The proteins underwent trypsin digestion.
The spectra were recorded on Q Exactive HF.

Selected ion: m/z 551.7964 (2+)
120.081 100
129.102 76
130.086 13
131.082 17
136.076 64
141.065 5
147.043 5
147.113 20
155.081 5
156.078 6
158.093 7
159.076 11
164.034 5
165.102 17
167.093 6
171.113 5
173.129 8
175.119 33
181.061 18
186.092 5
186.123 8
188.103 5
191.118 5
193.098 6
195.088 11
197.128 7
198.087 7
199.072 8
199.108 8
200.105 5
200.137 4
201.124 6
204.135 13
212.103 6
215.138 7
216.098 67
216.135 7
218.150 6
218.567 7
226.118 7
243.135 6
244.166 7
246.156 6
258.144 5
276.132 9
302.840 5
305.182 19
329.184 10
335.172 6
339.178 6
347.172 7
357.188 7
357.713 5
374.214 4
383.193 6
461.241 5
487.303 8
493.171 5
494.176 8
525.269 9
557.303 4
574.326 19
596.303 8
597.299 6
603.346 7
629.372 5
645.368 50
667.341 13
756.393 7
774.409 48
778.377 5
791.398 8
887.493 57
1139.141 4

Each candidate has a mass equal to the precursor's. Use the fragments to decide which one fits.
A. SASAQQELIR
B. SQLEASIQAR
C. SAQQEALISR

B fits best. Series b and y, matched ions: 2 for A, 10 for B and 2 for C.

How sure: 99%
Fragment ions:
175.12,y1
246.16,y2
374.21,y3
487.30,y4
574.33,y5
645.37,y6
774.41,y7
887.49,y8
216.10,b2
329.18,b3
158.09,y1-NH3
357.19,y3-NH3
557.30,y5-NH3
756.39,y7-H2O
198.09,b2-H2O
199.07,b2-NH3
188.10,a2
Probably mixed in: SAFQAAGYTGK/2 at m/z 550.77, with y1 147.11, b2 159.08, y2 204.14, y3 305.18, y5 525.27, y6 596.30, y7 667.34